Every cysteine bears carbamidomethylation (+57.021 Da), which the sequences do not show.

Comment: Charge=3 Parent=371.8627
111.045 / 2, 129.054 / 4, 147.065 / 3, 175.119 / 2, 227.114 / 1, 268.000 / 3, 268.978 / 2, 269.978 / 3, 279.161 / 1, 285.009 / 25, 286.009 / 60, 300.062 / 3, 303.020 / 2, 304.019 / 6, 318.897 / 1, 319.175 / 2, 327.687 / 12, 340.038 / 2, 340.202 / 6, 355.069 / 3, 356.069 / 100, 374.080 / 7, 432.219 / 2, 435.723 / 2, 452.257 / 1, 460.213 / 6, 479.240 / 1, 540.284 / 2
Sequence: SRSEPPRER
Confidence in the match: good, 90%
Also possible: -
Elemental formula: C44H76N18O16 | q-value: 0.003
What each peak is: y1 at 175.119, y4^2 at 279.161, y5^2 at 327.687, y7^2 at 435.723, b4 at 460.213, y4-NH3 at 540.284, y5-NH3^2 at 319.175, b2-NH3 at 227.114, a4 at 432.219

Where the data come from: The study covers Mus musculus and Rattus norvegicus. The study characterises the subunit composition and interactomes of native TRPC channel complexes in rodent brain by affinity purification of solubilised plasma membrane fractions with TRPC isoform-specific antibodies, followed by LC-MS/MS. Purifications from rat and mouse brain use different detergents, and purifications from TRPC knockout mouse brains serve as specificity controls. Conditions of this sample: material: brain plasma membrane-enriched fraction; genotype: TRPC1 knockout; treatment: affinity purification with anti-TRPC1 antibodies (1A+1B); extract: solubilised in ComplexioLyte CL-91. Enzyme used for proteolysis: trypsin.